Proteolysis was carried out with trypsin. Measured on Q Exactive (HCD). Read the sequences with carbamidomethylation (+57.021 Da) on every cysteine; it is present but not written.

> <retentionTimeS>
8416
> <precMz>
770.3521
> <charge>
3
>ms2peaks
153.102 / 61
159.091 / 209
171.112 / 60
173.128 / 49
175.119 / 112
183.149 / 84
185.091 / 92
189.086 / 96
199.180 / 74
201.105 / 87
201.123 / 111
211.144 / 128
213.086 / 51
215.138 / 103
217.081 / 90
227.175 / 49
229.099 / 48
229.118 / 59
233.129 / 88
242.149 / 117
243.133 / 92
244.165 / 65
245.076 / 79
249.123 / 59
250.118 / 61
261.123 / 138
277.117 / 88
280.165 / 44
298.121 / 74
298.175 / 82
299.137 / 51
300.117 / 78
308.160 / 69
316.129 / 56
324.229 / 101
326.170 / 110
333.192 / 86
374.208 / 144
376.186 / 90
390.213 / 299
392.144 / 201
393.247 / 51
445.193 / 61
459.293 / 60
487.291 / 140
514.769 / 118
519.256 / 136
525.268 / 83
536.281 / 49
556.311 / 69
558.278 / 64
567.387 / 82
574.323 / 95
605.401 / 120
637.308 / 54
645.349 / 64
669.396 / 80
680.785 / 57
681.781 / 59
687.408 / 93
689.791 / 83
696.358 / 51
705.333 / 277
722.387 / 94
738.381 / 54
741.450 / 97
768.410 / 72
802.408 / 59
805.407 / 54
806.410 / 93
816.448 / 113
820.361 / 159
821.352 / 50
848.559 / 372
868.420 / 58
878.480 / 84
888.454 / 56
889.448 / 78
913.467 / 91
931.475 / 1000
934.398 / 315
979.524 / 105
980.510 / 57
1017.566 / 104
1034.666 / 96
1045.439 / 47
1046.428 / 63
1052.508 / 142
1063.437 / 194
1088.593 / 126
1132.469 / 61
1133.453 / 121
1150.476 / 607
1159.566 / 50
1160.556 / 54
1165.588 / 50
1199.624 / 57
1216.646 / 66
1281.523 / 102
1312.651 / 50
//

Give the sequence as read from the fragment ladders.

The precursor ion (m/z 770.3521, charge 3+) has a neutral mass of 2308.034 Da.

Series: y; read from: C-terminus; start: water plus a proton (19.018):
y2 333.192: +314.174 = a gap, perhaps K + W
y3 390.213: +57.021 = G
y4 519.256: +129.043 = E
y5 705.333: +186.077 = W
y6 820.361: +115.028 = D
y7 934.398: +114.037 = N
y8 1063.437: +129.039 = E
y9 1150.476: +87.039 = S
y10 1281.523: +131.047 = M
Intact peptide (MH+) less the final y ion: 1027.52 = a stretch that the mass alone does not identify

The b series is read from the N-terminus and starts from a proton (1.007):
b2 261.123: +260.116 = a gap, perhaps L/I + M(+15.99), or P + Y
b3 374.208: +113.085 = L/I
b4 487.291: +113.083 = L/I
b5 574.323: +87.032 = S
b6 687.408: +113.085 = L/I
b7 816.448: +129.040 = E
b8 931.475: +115.027 = D
b10 1159.566: +228.091 = a gap, perhaps M + P, or N + N

The complement of y 1281.523 lies 97.05 from b 931.475: P

From these steps alone: <gap 260.116>LLSLEDPMSENDWEG<gap 314.174>. Any L could be I.

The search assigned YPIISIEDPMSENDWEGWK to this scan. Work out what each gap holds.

YP weighs 260.116, for the gap of 260.116.
WK weighs 314.174, for the gap of 314.174.
The peptide's calculated mass is 2308.036 Da.

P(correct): 0.99
Fragment annotation: imm(W) 159.09, internal-IS-CO 173.13, internal-PI-CO 183.15, internal-DP-CO 185.09, internal-SE-CO 189.09, internal-II-CO 199.18, internal-PM-CO 201.11, internal-IS 201.12, internal-PI 211.14, internal-DP 213.09, internal-IE-CO 215.14, internal-SE 217.08, internal-II 227.18, internal-PM 229.10, a2 233.13, internal-IE 243.13, internal-ED 245.08, b2 261.12, internal-WE-H2O 298.12, internal-WE 316.13, internal-PII 324.23, y2 333.19, b3 374.21, y3 390.21, internal-SIED 445.19, a4 459.29, b4 487.29, y4 519.26, b5-H2O 556.31, b5 574.32, b6-H2O 669.40, y11-H2O²⁺ 680.79, b6 687.41, y11²⁺ 689.79, y5 705.33, b7 816.45, y6 820.36, b8-H2O 913.47, b8 931.48, y7 934.40, y8-H2O 1045.44, y8-NH3 1046.43, y8 1063.44, y9-H2O 1132.47, y9-NH3 1133.45, y9 1150.48, b10 1159.57, y10 1281.52
Probable second peptide in the scan: IQFTSDLLPSDITGVSVFNQK [z=3] - b2 242.15, y4 536.28, y6 722.39, b7 805.41, y9 979.52